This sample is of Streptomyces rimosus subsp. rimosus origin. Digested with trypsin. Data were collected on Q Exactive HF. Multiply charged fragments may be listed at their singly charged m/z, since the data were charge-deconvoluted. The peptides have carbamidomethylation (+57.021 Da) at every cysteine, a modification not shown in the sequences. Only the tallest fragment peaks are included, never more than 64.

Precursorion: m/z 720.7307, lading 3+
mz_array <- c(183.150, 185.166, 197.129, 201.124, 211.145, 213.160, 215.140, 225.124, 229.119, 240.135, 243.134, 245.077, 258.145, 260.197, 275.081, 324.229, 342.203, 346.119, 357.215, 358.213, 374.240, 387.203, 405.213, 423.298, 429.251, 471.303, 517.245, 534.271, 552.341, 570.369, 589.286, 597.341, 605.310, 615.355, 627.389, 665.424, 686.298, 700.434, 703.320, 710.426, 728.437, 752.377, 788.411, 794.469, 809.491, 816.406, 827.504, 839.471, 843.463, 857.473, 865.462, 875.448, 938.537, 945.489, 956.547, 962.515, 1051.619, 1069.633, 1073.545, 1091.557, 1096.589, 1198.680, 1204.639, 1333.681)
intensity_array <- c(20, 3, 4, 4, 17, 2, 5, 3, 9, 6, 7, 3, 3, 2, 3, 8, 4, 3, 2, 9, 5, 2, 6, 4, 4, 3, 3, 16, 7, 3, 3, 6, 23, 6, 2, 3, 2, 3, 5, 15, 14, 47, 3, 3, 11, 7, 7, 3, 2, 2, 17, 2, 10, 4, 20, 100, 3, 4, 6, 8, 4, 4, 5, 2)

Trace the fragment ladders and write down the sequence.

From precursor m/z 720.7307 and charge 3+, the neutral mass comes to 2159.170 Da.

y series from the C-terminal end, starting value H2O + H+ (19.018):
y2 260.197: +241.179 = possibly K + L/I (order not shown)
y3 374.240: +114.043 = N
y4 534.271: +160.031 = C(+57.02)
y5 605.310: +71.039 = A
y6 752.377: +147.067 = F
y7 865.462: +113.085 = L/I
y8 962.515: +97.053 = P
y9 1091.557: +129.042 = E
y10 1204.639: +113.082 = L/I
y11 1333.681: +129.042 = E
Delta (MH+ - last y): 826.50 = a gap of unknown composition

Beginning at a proton (1.007), read the b ions from the N-terminus:
b2 258.145: +257.138 = possibly E + K, or R + T (order not shown)
b3 405.213: +147.068 = F
b5 615.355: +210.142 = possibly L/I + P (order not shown)
b6 728.437: +113.082 = L/I
b7 827.504: +99.067 = V
b8 956.547: +129.043 = E
b9 1069.633: +113.086 = L/I
b10 1198.680: +129.047 = E

These singly charged ions give only part of the sequence: [257.138]F[210.142]LVELEPLFACN[241.179]. L = Leu or Ile.

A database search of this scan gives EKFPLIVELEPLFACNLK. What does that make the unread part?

Gap 257.138 -> EK (257.138)
Gap 210.142 -> PL (210.137)
Gap 241.179 -> LK (241.179)
Calculated mass 2159.170 Da; observed 2159.170 Da.

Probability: 0.99
Labelled peaks: 962.515 = y8 | 752.377 = y6 | 605.310 = y5 | 183.150 = PL-28 internal | 956.547 = b8 | 865.462 = y7 | 211.145 = PL internal | 534.271 = y4 | 710.426 = b6-18 | 728.437 = b6 | 809.491 = b7-18 | 938.537 = b8-18 | 229.119 = VE internal | 358.213 = FPL internal | 1091.557 = y9 | 324.229 = PLI internal | 827.504 = b7 | 243.134 = EL internal | 552.341 = PLIVE internal | 405.213 = b3 | 615.355 = b5 | 1073.545 = y9-18 | 597.341 = b5-18 | 240.135 = b2-18 | 374.240 = y3 | 215.140 = EL-28 internal | 703.320 = PLFACN internal | 1204.639 = y10 | 342.203 = IVE internal | 423.298 = PLIV internal | 945.489 = y8-17 | 201.124 = VE-28 internal | 1069.633 = b9 | 1198.680 = b10 | 429.251 = PLFA internal | 665.424 = PLIVEL internal | 258.145 = b2 | 1051.619 = b9-18 | 225.124 = EL-18 internal | 275.081 = CN internal | 517.245 = y4-17 | 185.166 = IV-28 internal | 346.119 = ACN internal | 387.203 = b3-18 | 260.197 = y2 | 1333.681 = y11 | 213.160 = IV internal | 357.215 = y3-17